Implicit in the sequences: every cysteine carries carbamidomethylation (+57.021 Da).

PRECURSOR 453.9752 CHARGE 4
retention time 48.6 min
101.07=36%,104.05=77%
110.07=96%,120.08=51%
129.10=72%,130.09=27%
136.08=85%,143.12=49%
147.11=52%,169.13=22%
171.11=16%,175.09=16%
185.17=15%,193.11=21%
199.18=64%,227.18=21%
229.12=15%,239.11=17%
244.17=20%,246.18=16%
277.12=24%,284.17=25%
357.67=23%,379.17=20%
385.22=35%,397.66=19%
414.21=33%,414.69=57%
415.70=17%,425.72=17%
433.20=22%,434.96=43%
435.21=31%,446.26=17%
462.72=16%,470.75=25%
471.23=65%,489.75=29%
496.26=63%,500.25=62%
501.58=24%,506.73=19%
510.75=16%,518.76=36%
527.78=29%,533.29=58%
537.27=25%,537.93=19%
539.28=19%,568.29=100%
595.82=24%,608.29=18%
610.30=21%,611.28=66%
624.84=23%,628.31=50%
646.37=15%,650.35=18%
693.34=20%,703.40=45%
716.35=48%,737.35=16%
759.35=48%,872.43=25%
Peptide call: NPVHN[+0.9840]GHALLMQDTHK
ID confidence: moderate
Other candidates: N[+0.9840]PVHNGHALLMQDTHK - very low
Species: Mus musculus
Fragment matches for the first candidate:
147.11	y1
284.17	y2
385.22	y3
193.11	y3^2
500.25	y4
628.31	y5
759.35	y6
872.43	y7
501.58	y13^3
414.69	b8^2
471.23	b9^2
527.78	b10^2
129.10	y1-H2O
130.09	y1-NH3
610.30	y5-H2O
611.28	y5-NH3
462.72	b9-NH3^2
101.07	immonium Q
104.05	immonium M
110.07	immonium H

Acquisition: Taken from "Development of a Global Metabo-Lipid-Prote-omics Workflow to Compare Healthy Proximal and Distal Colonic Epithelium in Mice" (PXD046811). The sample was prepared from Mus musculus. Conditions of this sample: genotype: wild type; health: healthy. The proteins underwent trypsin digestion. Fragment spectra were generated by HCD and measured on Q Exactive HF-X.